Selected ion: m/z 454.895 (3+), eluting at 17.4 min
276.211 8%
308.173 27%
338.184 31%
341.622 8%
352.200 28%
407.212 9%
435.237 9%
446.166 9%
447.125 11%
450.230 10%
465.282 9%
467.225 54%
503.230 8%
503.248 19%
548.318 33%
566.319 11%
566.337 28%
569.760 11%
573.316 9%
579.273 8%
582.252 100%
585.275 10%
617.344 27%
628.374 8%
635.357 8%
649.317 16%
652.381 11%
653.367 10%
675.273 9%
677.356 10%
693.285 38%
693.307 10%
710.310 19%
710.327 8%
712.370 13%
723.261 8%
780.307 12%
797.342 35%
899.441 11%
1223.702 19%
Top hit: IHTLTSQDEYR, 0.99
Matched intensity: 56%
Bond coverage: 7 of 10
Measured neutral mass: 1361.663 Da
Assigned peaks: y2 (338.18), y3 (467.23), y4 (582.25), y5 (710.31), y6 (797.34), b3 (352.20), b4 (465.28), b5 (566.34), b6 (653.37), y5-17 (693.29), y6-17 (780.31), b5-18 (548.32), b6-18 (635.36)

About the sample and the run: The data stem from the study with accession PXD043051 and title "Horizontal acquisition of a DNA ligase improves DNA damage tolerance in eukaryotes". The origin of the sample is Adineta vaga. Digest: trypsin. Spectrometer: timsTOF Pro.